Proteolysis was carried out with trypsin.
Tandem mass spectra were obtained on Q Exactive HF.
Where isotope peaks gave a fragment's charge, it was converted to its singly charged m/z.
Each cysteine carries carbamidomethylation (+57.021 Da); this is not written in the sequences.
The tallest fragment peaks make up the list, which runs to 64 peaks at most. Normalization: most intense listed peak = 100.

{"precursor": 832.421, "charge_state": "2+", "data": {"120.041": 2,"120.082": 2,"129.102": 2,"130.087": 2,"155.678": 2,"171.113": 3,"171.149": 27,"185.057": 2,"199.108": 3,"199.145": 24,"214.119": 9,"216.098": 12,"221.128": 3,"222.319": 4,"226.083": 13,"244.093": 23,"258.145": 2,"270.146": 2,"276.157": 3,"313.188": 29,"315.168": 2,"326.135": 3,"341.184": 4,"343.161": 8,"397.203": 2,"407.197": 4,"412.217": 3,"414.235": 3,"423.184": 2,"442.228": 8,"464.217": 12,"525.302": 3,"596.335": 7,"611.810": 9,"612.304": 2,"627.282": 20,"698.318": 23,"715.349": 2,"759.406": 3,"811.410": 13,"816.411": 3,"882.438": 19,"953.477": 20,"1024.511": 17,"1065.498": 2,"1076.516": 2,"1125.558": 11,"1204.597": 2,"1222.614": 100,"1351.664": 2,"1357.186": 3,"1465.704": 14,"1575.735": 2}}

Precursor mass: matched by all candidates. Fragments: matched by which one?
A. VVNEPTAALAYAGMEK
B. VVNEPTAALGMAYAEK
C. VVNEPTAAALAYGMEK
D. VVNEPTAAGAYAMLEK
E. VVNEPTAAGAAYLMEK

Choice C (VVNEPTAAALAYGMEK). Series b and y, matched ions: 15 for A, 12 for B, 17 for C, 12 for D and 13 for E.

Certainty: 0.99
Peak identities: y1-H2O+ (129.102), y1-NH3+ (130.087), internal PT-CO (171.113), a2+ (171.149), internal PT (199.108), b2+ (199.145), internal VN (214.119), internal NE-CO (216.098), internal NE-H2O (226.083), internal NE (244.093), y2-H2O+ (258.145), internal PTA (270.146), y2+ (276.157), b3+ (313.188), internal TAAA (315.168), internal PTAA (341.184), internal VNE (343.161), y3+ (407.197), internal PTAAA (412.217), a4+ (414.235), b4+ (442.228), y4+ (464.217), internal PTAAAL (525.302), y12++ (611.810), y5+ (627.282), y6+ (698.318), y7+ (811.410), y8+ (882.438), y9+ (953.477), y10+ (1024.511), y11+ (1125.558), y12-H2O+ (1204.597), y12+ (1222.614), y13+ (1351.664), y14+ (1465.704)